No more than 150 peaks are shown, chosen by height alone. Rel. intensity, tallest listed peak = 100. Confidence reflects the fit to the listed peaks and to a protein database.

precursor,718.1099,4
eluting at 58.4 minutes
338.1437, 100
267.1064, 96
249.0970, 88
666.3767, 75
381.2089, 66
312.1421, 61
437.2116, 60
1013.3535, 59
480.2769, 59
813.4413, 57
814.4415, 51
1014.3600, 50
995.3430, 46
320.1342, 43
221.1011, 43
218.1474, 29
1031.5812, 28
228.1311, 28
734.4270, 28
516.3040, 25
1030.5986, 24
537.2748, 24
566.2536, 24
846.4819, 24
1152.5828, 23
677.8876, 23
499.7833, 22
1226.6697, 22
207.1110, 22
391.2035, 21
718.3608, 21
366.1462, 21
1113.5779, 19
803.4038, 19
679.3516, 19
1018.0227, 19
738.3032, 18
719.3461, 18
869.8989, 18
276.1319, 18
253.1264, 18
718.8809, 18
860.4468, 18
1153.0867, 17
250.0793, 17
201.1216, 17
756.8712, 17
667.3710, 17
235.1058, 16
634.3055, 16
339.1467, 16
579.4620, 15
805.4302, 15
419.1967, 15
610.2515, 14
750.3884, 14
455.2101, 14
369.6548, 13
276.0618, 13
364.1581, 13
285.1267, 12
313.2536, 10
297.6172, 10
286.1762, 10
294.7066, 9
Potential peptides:
  EHAVEGDC[Carbamidomethyl]DFQLLKLDGKFSVVYAK picked at isotope +1	fair, 75%
  EHAVEGDC[Carbamidomethyl]DFQ[Deamidated]LLKLDGKFSVVYAK	speculative, 15%
A deamidated peptide is hard to tell from a heavier isotope of the unmodified one.
From protein: Alpha-2-HS-glycoprotein (AHSG, P02765) | Neutral mass: 2868.410 Da (M+1 peak)
Annotation, taking the likeliest candidate: y2-NH3 201.1216, internal FS-CO 207.1110, y2 218.1474, internal FS 235.1058, b2-H2O 249.0970, b2 267.1064, internal DC[Carbamidomethyl] 276.0618, internal FQ 276.1319, internal SVV 286.1762, b6++ 312.1421, b3-H2O 320.1342, b3 338.1437, b3 iso1 339.1467, b7++ 369.6548, y3 381.2089, b4-H2O 419.1967, b4 437.2116, y4 480.2769, y9++ 499.7833, b5 566.2536, y6 666.3767, y12++ 677.8876, y13++ 734.4270, b7 738.3032, y7 813.4413, y7 iso1 814.4415, y15-NH3++ 846.4819, b15-NH3++ 869.8989, b9-H2O 995.3430, b9 1013.3535, b9 iso1 1014.3600, y10 1113.5779, y11 1226.6697

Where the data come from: Sample organism: Homo sapiens. Peptides were generated by digestion with trypsin. Fragment ions were generated by HCD.